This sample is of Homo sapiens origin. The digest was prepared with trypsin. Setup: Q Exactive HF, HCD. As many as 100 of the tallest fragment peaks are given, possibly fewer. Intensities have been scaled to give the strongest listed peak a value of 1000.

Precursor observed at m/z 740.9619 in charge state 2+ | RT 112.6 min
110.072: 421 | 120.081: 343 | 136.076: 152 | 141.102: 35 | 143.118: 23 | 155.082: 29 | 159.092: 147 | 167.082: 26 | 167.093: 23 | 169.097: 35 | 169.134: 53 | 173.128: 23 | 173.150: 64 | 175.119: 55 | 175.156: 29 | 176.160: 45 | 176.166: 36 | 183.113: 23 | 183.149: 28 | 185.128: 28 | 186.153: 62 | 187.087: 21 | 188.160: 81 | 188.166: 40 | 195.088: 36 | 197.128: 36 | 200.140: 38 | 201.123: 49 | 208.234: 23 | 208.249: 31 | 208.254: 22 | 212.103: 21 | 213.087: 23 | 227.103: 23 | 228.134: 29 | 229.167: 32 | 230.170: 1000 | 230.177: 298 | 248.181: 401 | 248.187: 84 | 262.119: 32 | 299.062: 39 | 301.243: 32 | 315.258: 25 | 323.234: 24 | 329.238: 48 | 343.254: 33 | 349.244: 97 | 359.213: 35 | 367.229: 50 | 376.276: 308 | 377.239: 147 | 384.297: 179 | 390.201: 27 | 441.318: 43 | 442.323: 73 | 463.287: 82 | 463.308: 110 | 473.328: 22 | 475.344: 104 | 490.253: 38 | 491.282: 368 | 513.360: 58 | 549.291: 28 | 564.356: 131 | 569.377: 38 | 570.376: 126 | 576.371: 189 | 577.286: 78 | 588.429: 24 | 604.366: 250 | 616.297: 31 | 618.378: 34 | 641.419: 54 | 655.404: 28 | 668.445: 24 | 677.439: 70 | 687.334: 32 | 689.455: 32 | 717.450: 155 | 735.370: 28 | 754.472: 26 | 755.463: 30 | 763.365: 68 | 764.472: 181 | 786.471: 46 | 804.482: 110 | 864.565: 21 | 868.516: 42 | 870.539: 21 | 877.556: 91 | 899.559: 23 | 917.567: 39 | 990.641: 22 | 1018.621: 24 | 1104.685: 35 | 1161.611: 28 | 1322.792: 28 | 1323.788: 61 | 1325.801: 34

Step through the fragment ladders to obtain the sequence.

The precursor m/z of 740.9619 at charge 2+ translates to a neutral mass of 1479.909 Da.

y series, C-terminal residue first, counted from water plus a proton (19.018):
y1 376.276: +357.258 = K(+229.16)
y2 463.308: +87.032 = S
y3 564.356: +101.048 = T
y4 677.439: +113.083 = L/I
y5 764.472: +87.033 = S
y6 877.556: +113.084 = L/I
y7 990.641: +113.085 = L/I
y8 1104.685: +114.044 = N
From the final y ion to the whole peptide (MH+): 376.23 = F with the terminal +229.16

b series, N-terminal residue first, counted from a proton (1.007):
b1 377.239: +376.232 = F with the terminal +229.16
b2 491.282: +114.043 = N
b3 604.366: +113.084 = L/I
b4 717.450: +113.084 = L/I
b5 804.482: +87.032 = S
b6 917.567: +113.085 = L/I
b7 1018.621: +101.054 = T
Remaining mass between the last b ion and MH+ - H2O: 444.28 = a gap, perhaps K(+229.16) + S

The sequence assigned to this spectrum is [TMT6plex]-FNLISLTSK[TMT6plex], and its computed mass is 1479.907 Da. These steps cannot tell L from I.

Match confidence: 99%
Marked peaks: 376.276 (y(1)) | 463.308 (y(2)) | 564.356 (y(3)) | 677.439 (y(4)) | 764.472 (y(5)) | 877.556 (y(6)) | 990.641 (y(7)) | 1104.685 (y(8)) | 377.239 (b(1)) | 491.282 (b(2)) | 604.366 (b(3)) | 717.450 (b(4)) | 804.482 (b(5)) | 917.567 (b(6)) | 1018.621 (b(7)) | 786.471 (b(5)-H2O) | 899.559 (b(6)-H2O) | 349.244 (a(1)) | 463.287 (a(2)) | 576.371 (a(3)) | 689.455 (a(4)) | 120.081 (F immonium) | 230.170 (intact tag)